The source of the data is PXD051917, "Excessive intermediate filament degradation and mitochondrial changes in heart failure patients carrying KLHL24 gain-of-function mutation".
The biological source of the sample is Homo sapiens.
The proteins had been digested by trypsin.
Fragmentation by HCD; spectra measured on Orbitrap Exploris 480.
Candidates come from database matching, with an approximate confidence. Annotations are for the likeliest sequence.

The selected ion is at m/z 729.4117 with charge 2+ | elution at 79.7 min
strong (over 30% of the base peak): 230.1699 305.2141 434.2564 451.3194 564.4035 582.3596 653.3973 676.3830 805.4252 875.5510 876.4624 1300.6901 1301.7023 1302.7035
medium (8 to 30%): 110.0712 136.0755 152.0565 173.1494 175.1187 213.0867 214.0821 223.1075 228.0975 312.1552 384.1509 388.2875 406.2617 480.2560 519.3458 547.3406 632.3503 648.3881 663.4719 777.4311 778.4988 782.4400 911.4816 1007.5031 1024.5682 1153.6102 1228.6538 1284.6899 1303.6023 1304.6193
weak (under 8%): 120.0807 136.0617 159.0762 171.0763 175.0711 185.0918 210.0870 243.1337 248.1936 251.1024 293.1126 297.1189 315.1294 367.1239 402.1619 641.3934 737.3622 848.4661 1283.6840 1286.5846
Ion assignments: y1+ +K(tmtpro) (451.3194), y2+ +M (582.3596), y3+ +A (653.3973), y4+ +E (782.4400), y5+ +E (911.4816), y6+ +I (1024.5682), b1+ +(tmtpro)-E (434.2564), b2+ +I (547.3406), b3+ +E (676.3830), b4+ +E (805.4252), b5+ +A (876.4624), b6+ +M (1007.5031), a1+ (406.2617), a2+ (519.3458), a3+ (648.3881), a4+ (777.4311), a5+ (848.4661), internal IE (243.1337), intact tag (305.2141)
Proposed peptide: (tmtpro)-EIEEAMK(tmtpro), 0.99
PTMs: a TMTpro tag on the N-terminus and a TMTpro tag on K7
Formula: C51[13C]14H110N10[15N]4O20S
Monoisotopic mass: 1456.8093 Da
Share of listed intensity explained: 46%
Backbone bonds with an ion: 6 of 6
From protein: Serine/arginine-rich splicing factor 11 (SRSF11, Q05519)
Protein positions: 218-224
Species: Homo sapiens
Measured neutral mass: 1456.809 Da
Order not shown by the fragments: none